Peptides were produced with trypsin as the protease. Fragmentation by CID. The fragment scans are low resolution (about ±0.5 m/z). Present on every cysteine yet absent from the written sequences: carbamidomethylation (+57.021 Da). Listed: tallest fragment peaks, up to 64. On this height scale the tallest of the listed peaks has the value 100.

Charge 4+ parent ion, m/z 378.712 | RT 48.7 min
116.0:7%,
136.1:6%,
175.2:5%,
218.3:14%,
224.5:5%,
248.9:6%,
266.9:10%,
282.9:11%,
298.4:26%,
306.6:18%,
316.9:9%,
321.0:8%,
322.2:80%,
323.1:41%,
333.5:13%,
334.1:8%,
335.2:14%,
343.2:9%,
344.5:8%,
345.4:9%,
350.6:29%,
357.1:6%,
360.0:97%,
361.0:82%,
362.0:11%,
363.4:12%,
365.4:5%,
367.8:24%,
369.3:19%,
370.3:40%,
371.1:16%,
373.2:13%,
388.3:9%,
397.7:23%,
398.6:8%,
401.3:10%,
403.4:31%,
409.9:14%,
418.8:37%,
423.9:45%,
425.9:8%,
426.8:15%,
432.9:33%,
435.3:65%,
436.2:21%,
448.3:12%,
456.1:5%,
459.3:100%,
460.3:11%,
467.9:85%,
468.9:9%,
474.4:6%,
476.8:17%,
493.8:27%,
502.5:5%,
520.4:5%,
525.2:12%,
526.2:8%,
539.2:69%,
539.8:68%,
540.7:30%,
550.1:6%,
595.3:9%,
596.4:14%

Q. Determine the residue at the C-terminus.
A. Arginine [R].

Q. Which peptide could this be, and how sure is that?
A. RGRYLTVACIFR
Confidence in the match: 99%

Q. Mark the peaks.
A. 459.3: b8²⁺, 360.0: b9³⁺, 322.2: y2, 539.2: b9²⁺, 435.3: y3, 423.9: b7²⁺, 370.3: b3, 298.4: y4²⁺, 436.2: y3 iso1, 218.3: y3²⁺, 595.3: y4, 136.1: imm(Y), 175.2: y1

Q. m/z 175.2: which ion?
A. Peak m/z 175.2 -> y1: the last residue (R), charge 1+.

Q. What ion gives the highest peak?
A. The signal at m/z 459.3 is annotated b8²⁺: the first 8 residues (RGRYLTVA), charge 2+.

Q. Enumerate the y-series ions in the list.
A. y1, y2, y3 and y4.